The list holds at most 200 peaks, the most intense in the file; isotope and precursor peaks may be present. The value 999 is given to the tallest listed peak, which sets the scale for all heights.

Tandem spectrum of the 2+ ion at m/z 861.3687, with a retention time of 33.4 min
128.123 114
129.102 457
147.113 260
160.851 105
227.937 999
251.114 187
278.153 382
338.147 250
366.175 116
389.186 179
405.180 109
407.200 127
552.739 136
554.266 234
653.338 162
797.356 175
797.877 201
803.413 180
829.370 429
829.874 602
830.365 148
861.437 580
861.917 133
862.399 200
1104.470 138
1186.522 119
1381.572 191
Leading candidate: KM[+15.9949]EMEM[+15.9949]EQVFEMK (favoured) or KMEM[+15.9949]EM[+15.9949]EQVFEMK (outside chance) or KM[+15.9949]EM[+15.9949]EMEQVFEMK (outside chance)
The fragments leave the site open.
Observed mass: 1720.723 Da
Peak identities under the best match:
mz,ion
829.874,precursor-CH4SO++ M+1
129.102,y1-H2O
829.370,precursor-CH4SO++
278.153,y2
147.113,y1
554.266,y4
389.186,y3-H2O
653.338,y5
1104.470,b9-CH4SO
407.200,y3
1186.522,y9
405.180,b3

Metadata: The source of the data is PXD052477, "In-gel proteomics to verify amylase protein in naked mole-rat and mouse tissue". The study covers Mus musculus and Heterocephalus glaber. Experimental condition: extract: in-gel tryptic digest. Digestion protease: trypsin. Precursors were fragmented using HCD; instrument: Orbitrap Exploris 480.